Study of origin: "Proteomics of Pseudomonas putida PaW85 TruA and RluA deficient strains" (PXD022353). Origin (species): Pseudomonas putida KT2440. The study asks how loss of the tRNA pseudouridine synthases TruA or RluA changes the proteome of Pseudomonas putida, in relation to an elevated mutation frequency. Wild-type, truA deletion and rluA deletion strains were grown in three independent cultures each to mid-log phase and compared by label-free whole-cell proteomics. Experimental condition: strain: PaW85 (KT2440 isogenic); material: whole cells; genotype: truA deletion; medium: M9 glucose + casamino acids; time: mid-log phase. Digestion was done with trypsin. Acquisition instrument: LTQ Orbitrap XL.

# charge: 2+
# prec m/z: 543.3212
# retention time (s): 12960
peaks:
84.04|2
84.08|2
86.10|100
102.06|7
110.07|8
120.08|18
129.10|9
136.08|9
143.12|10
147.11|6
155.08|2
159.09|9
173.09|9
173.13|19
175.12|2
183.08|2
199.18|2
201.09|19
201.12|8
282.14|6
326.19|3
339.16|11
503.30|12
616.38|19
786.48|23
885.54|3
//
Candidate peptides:
- EAVGILGWLK [near certain, 99%]
Chemical formula: C52H84N12O13; Matched intensity: 75%; Bonds covered: 5 of 9; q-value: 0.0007; Order not fixed by the main ion series: E1-A2, G4-I5, G7-L9
Peak annotations:
* 147.11 = y1
* 503.30 = y4
* 616.38 = y5
* 786.48 = y7
* 885.54 = y8
* 201.09 = b2
* 129.10 = y1-H2O
* 183.08 = b2-H2O
* 282.14 = b3-H2O
* 339.16 = b4-H2O
* 102.06 = a1
* 173.09 = a2
* 84.04 = imm. E-H2O
* 84.08 = imm. K-NH3
* 86.10 = imm. L/I
* 159.09 = imm. W